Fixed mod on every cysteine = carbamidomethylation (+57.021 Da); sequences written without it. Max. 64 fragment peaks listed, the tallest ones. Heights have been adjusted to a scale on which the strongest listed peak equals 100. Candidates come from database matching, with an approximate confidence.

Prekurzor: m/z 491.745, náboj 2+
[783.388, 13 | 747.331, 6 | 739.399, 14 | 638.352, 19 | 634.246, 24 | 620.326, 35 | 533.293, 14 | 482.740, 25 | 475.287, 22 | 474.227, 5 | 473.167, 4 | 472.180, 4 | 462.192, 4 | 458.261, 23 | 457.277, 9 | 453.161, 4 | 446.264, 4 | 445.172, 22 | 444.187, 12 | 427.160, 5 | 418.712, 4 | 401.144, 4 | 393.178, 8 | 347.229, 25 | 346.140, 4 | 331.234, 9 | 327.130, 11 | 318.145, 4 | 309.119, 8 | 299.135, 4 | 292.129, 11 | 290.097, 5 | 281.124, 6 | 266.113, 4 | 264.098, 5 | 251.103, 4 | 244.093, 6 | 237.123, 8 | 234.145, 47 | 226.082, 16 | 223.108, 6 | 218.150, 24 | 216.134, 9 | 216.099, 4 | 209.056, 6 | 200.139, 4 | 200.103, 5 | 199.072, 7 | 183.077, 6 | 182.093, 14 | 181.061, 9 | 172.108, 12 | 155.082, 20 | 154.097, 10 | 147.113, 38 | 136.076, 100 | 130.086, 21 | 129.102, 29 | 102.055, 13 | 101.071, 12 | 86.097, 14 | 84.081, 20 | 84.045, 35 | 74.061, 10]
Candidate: QAYSSDIAK
How sure: very strong, 99%
Backbone bonds with an ion: 7 of 8
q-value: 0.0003
Protein match: Putative polysaccharide biosynthesis protein (PBR_2418, D8DUL9)
Location: 63-71
Explained peaks: 147.113: y1, 218.150: y2, 331.234: y3, 446.264: y4, 533.293: y5, 620.326: y6, 783.388: y7, 200.103: b2, 129.102: y1-H2O, 130.086: y1-NH3, 200.139: y2-H2O, 418.712: y8-H2O^2+, 182.093: b2-H2O, 183.077: b2-NH3, 346.140: b3-NH3, 634.246: b6-H2O, 747.331: b7-H2O, 101.071: a1, 172.108: a2, 482.740: precursor-H2O^2+, 223.108: YS-CO internal, 251.103: YS internal, 290.097: SSD internal, 453.161: YSSD internal, 84.045: Q-NH3 immonium, 84.081: K-NH3 immonium, 86.097: L/I immonium, 136.076: Y immonium

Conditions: This sample is of Segatella baroniae B14 origin. Conditions of this sample: strain: B14; material: cells; medium: M2-B. The digesting enzyme was trypsin. Which instrument and fragmentation? Q Exactive HF and HCD.